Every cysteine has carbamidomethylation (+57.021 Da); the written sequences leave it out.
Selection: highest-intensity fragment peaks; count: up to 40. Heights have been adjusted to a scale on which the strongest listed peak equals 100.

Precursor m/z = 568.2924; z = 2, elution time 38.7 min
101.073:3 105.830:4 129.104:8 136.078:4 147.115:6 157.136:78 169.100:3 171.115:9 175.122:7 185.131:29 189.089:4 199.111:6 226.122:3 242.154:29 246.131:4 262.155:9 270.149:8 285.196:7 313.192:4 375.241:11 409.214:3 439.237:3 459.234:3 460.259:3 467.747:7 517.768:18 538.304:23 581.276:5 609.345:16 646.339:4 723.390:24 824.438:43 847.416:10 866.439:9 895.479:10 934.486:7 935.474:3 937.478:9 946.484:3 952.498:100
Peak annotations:
* 147.115 = y1 +K
* 409.214 = y3 +FD
* 866.439 = y7
* 937.478 = y8 +A
* 517.768 = y9²⁺ +P
* 199.111 = b2 +TP
* 270.149 = b3 +A
* 129.104 = y1-H2O
* 171.115 = a2
* 242.154 = a3
* 101.073 = immonium Q
Likeliest peptide: TPASQELFDK (80%); alternatively something unlisted (20%)

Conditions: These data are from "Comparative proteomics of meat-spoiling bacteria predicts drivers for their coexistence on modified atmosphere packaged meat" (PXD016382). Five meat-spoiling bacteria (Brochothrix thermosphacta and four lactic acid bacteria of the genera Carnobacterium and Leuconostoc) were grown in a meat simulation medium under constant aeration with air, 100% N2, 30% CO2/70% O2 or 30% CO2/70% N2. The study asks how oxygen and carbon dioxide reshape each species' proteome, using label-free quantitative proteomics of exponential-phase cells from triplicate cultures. The sample: material: bacterial cells; medium: meat simulation medium; time: exponential growth phase. Digestion enzyme: trypsin. Spectra from Q Exactive HF-X, fragmentation method HCD.